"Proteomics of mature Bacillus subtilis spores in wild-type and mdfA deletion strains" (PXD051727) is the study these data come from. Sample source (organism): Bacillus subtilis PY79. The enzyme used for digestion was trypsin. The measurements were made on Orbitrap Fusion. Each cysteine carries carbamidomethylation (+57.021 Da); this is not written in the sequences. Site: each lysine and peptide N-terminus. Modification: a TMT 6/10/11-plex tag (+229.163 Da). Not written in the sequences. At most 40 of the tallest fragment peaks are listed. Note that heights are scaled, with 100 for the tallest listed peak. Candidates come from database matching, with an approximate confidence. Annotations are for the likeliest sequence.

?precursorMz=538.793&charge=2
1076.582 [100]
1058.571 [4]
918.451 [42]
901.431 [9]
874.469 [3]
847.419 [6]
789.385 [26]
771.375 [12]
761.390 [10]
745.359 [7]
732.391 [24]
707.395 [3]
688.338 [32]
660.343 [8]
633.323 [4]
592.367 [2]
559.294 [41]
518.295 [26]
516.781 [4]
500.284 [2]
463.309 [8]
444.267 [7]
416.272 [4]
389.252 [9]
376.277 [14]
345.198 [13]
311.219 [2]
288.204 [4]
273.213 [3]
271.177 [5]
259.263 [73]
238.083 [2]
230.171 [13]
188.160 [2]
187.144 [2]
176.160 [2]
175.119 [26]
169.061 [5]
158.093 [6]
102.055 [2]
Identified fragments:
m/z 175.119: y1+ +R
m/z 288.204: y2+ +L
m/z 389.252: y3+ +T
m/z 518.295: y4+ +E
m/z 633.323: y5+ +D
m/z 732.391: y6+ +V
m/z 345.198: b1+ +D
m/z 444.267: b2+ +V
m/z 559.294: b3+ +D
m/z 688.338: b4+ +E
m/z 789.385: b5+ +T
m/z 158.093: y1-NH3+
m/z 271.177: y2-NH3+
m/z 500.284: y4-H2O+
m/z 771.375: b5-H2O+
m/z 416.272: a2+
m/z 660.343: a4+
m/z 761.390: a5+
m/z 1076.582: precursor+
m/z 102.055: Imm-E
m/z 230.171: cleaved tag
Best match: DVDETLR, confident
Mods: only the fixed ones | Molecular formula: C42[13C]4H78N11[15N]O17 | Calculated mass: 1075.5712 Da | Explained intensity: 66% | Backbone bonds with an ion: 6 of 6 | Protein's organism: Bacillus subtilis | Stretches of unproven order: none